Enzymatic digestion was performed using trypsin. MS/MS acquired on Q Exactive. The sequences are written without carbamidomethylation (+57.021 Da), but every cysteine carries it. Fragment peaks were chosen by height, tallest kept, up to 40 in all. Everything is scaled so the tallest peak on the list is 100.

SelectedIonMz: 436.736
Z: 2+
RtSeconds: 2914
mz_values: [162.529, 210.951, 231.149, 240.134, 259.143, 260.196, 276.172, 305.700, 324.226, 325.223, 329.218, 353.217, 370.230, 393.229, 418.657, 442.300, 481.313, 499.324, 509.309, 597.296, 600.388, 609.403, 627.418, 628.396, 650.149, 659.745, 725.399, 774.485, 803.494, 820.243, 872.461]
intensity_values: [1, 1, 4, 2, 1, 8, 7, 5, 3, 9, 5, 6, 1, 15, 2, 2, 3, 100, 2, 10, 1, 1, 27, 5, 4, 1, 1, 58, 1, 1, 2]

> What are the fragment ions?
260.20	y2 +LK
597.30	y5 +GIS[Phospho]
725.40	y6 +K
276.17	b2 +FK
329.22	y3-H3PO4
442.30	y4-H3PO4
499.32	y5-H3PO4
627.42	y6-H3PO4
259.14	b2-NH3
872.46	precursor

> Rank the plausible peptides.
FKGIS[Phospho]LK
ID confidence: 0.99
Competing matches: none

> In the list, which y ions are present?
y2, y5 and y6.